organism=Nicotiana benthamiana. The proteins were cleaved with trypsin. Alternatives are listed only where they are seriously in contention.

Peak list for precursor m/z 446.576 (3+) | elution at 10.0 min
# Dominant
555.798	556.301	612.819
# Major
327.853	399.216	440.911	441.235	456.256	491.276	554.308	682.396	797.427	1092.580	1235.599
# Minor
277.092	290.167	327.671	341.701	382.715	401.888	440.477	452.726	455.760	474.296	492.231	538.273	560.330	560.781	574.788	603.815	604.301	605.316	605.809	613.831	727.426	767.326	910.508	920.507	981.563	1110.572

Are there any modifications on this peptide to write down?
Negative.

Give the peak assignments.
y10^2 at 612.819, y9^2 isotope at 556.301, y9^2 at 555.798, y9-18 at 1092.580, y4 at 554.308, y6 at 797.427, y8^2 at 491.276, y5 at 682.396, y6^2 at 399.216, y8^3 at 327.853, y5^2 at 341.701, y10-17^2 at 604.301, b8-17^2 at 452.726, y7^2 at 455.760, y7 at 910.508, y9 at 1110.572, y10-18^2 at 603.815, y8 at 981.563

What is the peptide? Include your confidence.
LNEALDKHLER
How sure: confident